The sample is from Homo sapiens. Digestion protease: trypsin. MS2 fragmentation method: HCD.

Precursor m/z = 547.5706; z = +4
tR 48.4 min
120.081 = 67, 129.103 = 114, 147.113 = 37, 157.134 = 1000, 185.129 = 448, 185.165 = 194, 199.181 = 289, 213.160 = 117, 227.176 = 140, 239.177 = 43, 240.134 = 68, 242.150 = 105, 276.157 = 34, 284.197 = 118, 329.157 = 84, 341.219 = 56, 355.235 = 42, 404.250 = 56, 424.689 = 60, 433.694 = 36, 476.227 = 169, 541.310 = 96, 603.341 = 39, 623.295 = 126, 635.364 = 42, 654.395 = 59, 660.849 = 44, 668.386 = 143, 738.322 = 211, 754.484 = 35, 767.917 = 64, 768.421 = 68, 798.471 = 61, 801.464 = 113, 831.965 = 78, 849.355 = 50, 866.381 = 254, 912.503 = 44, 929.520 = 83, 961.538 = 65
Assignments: 147.113 [y1]; 276.157 [y2]; 404.250 [y3]; 541.310 [y4]; 654.395 [y5]; 801.464 [y6]; 929.520 [y7]; 603.341 [y9^2+]; 660.849 [y10^2+]; 767.917 [y12^2+]; 831.965 [y13^2+]; 635.364 [y15^3+]; 668.386 [y16^3+]; 185.129 [b2]; 284.197 [b3]; 754.484 [b7]; 129.103 [y1-H2O]; 912.503 [y7-NH3]; 157.134 [a2]; 185.165 [internal IV-CO]; 213.160 [internal IV]; 242.150 [internal LQ]; 341.219 [internal VLQ]; 120.081 [immonium F]; 768.421 [y12^2+ iso1]
Leading candidate: AIVLQKTIDYIQFLHKEK [0.99]
Formula: C103H167N25O27 | Error: +3.2 ppm | Explained intensity: 66% | Source protein: Max-like protein X (MLX, Q9UH92) | Location: 174-191 | Protein's organism: Homo sapiens | Measured neutral mass: 2186.253 Da